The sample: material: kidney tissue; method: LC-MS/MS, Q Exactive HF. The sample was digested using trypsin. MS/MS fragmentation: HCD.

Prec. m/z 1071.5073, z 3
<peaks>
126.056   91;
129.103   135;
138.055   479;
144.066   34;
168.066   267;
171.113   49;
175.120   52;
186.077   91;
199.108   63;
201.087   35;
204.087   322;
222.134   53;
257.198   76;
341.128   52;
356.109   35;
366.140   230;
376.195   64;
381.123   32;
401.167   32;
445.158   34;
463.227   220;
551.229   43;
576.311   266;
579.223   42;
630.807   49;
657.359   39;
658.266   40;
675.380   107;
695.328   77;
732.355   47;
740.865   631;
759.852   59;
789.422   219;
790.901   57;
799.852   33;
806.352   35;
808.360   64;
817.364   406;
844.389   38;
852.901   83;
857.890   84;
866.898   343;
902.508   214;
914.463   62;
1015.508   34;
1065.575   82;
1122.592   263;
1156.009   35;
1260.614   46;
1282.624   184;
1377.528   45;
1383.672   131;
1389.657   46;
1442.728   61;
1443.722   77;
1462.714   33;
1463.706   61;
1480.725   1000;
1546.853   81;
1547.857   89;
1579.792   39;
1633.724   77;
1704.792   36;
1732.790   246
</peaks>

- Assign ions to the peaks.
  * 175.120 = y1 +R
* 376.195 = y3 +NS
* 463.227 = y4 +S
* 576.311 = y5 +L
* 675.380 = y6 +V
* 789.422 = y7 +N
* 902.508 = y8 +L
* 1065.575 = y9 +Y
* 1122.592 = y10 +G
* 1282.624 = y11 +C[Carbamidomethyl]
* 1383.672 = y12 +T
* 1480.725 = y13 +P
* 740.865 = y13^2+
* 1579.792 = y14 +V
* 257.198 = b2 +KK
* 129.103 = b2^2+
* 657.359 = b6
* 914.463 = b8 +EQ
* 1015.508 = b9 +T
* 1260.614 = b12 +SSA
* 630.807 = b12^2+
* 1389.657 = b13 +E
* 695.328 = b13^2+
* 759.852 = b14^2+ +E
* 1633.724 = b15 +D
* 817.364 = b15^2+
* 1732.790 = b16 +V
* 866.898 = b16^2+
* 1156.009 = b21^2+
* 1462.714 = y13-18
* 1463.706 = y13-17
* 732.355 = y13-17^2+
* 808.360 = b15-18^2+
* 857.890 = b16-18^2+
* 1704.792 = a16
* 171.113 = internal-PT-28
* 199.108 = internal-PT
* 201.087 = internal-AE
* 381.123 = internal-C[Carbamidomethyl]GY
* 401.167 = internal-PSTD
* 445.158 = internal-AEED
* 579.223 = internal-PTC[Carbamidomethyl]GY
* 658.266 = internal-PSTDEQ

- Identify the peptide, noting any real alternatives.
  KKPSTDEQTSSAEEDVPTC[Carbamidomethyl]GYLNVLSNSR, 99%